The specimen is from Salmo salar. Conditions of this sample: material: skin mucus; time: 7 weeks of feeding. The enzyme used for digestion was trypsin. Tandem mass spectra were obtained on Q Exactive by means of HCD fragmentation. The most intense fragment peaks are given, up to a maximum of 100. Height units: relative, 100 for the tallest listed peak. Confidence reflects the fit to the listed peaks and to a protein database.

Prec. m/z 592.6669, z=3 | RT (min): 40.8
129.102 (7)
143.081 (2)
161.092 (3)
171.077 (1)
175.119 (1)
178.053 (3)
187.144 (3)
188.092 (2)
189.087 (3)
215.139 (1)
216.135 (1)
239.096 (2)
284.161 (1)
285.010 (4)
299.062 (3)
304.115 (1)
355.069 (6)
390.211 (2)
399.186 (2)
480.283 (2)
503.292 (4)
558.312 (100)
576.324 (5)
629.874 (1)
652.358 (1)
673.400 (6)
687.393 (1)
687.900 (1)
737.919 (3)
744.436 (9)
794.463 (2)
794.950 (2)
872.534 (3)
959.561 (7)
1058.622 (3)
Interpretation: STLTDSLVSKAGIIAGSR, probability 0.99
Explained peaks: a2+ 161.092, b2-H2O+ 171.077, y1+ 175.119, b2+ 189.087, b3-H2O+ 284.161, int(TDS) 304.115, y4+ 390.211, y10++ 480.283, y5+ 503.292, y13++ 629.874, y7+ 673.400, y14++ 687.393, y14++ iso1 687.900, y15++ 737.919, y8+ 744.436, y16++ 794.463, y9+ 872.534, y10+ 959.561, y11+ 1058.622